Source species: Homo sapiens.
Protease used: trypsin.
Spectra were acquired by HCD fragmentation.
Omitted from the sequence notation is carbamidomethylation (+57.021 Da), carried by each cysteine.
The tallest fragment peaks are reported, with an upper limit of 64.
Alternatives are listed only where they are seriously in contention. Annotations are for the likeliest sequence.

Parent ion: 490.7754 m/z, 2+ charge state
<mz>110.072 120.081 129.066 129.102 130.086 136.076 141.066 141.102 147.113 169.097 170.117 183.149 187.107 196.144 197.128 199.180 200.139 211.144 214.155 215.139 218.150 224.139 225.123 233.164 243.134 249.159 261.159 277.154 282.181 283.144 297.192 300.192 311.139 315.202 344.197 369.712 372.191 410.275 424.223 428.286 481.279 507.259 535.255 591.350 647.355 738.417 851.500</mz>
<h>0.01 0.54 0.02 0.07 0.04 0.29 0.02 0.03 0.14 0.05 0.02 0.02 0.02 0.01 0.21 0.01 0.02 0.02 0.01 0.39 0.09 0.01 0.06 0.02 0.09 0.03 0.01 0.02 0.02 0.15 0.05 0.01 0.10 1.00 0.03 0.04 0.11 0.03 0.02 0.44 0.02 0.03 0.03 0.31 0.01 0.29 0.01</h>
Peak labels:
y1 +K	147.113
y2 +A	218.150
y3 +P	315.202
y4 +L	428.286
y5 +Y	591.350
y6 +F	738.417
y6²⁺	369.712
y7 +L	851.500
b2 +Q(deam)L	243.134
y1-H2O	129.102
y1-NH3	130.086
y2-H2O	200.139
y3-H2O	297.192
y4-H2O	410.275
b2-H2O	225.123
b3-H2O	372.191
b4-H2O	535.255
a2	215.139
internal-PA-CO	141.102
internal-PA	169.097
internal-LP-CO	183.149
internal-LP	211.144
internal-LF-CO	233.164
internal-YL-CO	249.159
internal-LF	261.159
internal-YL	277.154
internal-LPA	282.181
internal-FY-CO	283.144
internal-FY	311.139
internal-LFY	424.223
imm. F	120.081
imm. Y	136.076
Best hit: Q(deam)LFYLPAK
Posterior probability: 99%
Elemental formula: C49H73N9O12
Calculated mass: 979.5379 Da
Share of listed intensity explained: 91%
Backbone bonds with an ion: 7 of 7
Source protein: Mortality factor 4-like protein 1 (MORF4L1, Q9UBU8)
Position in protein: 219-226
Residues whose order the peaks leave open: none